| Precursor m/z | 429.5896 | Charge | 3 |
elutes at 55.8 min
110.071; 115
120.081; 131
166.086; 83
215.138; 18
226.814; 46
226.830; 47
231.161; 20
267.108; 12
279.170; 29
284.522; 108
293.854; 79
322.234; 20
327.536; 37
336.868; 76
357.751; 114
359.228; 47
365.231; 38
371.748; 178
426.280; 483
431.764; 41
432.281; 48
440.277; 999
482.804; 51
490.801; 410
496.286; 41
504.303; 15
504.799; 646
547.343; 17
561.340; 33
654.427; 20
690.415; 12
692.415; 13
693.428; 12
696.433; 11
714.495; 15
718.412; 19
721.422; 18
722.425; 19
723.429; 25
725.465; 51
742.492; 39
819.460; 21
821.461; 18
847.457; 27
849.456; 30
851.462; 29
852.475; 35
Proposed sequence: (tmtpro)-RPLAHEIF (98%)
Modified residues: a TMTpro tag on the N-terminus
Theoretical neutral mass: 1285.7467 Da
Precursor error: +0.2 ppm
Explained intensity: 56%
Cleavages seen: 5 of 7
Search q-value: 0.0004
From protein: 5'-nucleotidase (Bd3551, Q6MHJ1)
Observed mass: 1285.747 Da
Assignments: b5^2+ (440.28); b6^2+ (504.80); b4^2+ (371.75); imm. F (120.08); imm. H (110.07); y1 (166.09); b4-NH3 (725.47); b5-NH3^2+ (431.76); b6-NH3^2+ (496.29); b4 (742.49); b7^2+ (561.34); y2 (279.17); b1^2+ (231.16); b3-NH3 (654.43); a4 (714.50); HE internal (267.11)

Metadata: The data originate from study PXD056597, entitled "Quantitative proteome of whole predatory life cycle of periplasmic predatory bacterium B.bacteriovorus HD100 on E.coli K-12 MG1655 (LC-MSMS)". Sample source (organism): Bdellovibrio bacteriovorus HD100. Protease used: trypsin. Mass spectrometer used: Orbitrap Fusion Lumos.